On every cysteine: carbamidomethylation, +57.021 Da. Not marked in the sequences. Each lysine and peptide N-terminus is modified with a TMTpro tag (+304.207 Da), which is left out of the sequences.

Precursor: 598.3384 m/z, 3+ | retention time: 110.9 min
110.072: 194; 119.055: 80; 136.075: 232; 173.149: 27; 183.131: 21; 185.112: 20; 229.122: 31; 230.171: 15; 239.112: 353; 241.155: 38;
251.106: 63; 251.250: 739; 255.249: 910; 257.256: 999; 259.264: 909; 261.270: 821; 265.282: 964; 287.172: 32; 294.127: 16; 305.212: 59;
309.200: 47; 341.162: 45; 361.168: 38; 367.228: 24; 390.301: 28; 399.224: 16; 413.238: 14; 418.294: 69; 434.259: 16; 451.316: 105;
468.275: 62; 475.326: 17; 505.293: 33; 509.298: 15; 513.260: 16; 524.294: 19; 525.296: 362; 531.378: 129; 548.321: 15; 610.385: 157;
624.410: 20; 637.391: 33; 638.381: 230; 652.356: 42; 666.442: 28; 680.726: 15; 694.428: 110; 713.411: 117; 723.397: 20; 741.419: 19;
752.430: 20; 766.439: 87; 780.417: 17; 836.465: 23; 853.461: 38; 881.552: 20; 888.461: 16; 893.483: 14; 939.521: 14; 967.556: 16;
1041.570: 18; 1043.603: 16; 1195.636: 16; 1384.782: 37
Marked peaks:
451.316 y(1)
713.411 y(3)
468.275 b(1)
525.296 b(2)
638.381 b(3)
766.439 b(4)
853.461 b(5)
1195.636 b(8)
610.385 a(3)
136.075 imm. Y
305.212 intact tag
Peptide: YGIQSNIDFK (confidence 99%)
Modified residues: only the fixed ones
Elemental formula: C70[13C]14H131N15[15N]4O23
Matched intensity: 17%
Bond coverage: 8 of 9
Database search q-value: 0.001
Order not fixed by the main ion series: N6-I7

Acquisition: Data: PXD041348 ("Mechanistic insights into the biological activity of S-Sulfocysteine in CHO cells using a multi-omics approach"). The sample comes from Cricetulus griseus. The protein sample was treated with trypsin for digestion. MS/MS acquired on timsTOF Pro.